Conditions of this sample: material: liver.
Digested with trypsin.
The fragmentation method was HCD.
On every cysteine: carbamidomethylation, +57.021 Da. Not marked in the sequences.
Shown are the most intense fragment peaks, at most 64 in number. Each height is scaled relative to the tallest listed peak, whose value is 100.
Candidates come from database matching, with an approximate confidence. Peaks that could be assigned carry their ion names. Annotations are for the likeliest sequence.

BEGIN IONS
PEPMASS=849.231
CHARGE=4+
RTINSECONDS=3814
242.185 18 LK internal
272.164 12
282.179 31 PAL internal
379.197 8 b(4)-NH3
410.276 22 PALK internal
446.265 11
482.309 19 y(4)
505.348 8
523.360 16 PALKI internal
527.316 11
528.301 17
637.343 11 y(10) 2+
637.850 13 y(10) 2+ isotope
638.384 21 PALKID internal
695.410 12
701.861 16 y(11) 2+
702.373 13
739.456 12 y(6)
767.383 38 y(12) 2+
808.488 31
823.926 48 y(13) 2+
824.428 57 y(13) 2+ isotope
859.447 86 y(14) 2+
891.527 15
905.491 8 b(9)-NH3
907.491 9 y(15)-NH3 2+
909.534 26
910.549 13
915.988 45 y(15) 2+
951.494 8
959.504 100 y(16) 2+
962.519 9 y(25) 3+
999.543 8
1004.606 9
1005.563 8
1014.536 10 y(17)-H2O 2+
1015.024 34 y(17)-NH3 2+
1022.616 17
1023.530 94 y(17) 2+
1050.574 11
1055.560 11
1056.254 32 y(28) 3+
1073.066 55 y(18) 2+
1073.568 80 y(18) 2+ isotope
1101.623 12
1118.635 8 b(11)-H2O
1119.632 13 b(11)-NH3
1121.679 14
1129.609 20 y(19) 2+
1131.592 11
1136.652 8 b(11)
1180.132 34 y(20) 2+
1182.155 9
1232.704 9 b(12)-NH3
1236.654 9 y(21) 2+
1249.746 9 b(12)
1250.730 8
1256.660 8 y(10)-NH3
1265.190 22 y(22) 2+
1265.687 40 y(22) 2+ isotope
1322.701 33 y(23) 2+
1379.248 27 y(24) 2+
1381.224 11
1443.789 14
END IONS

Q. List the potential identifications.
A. QVPALKIDGITIVQSLAIMEYLEETRPIPR
Chance of being right: 90%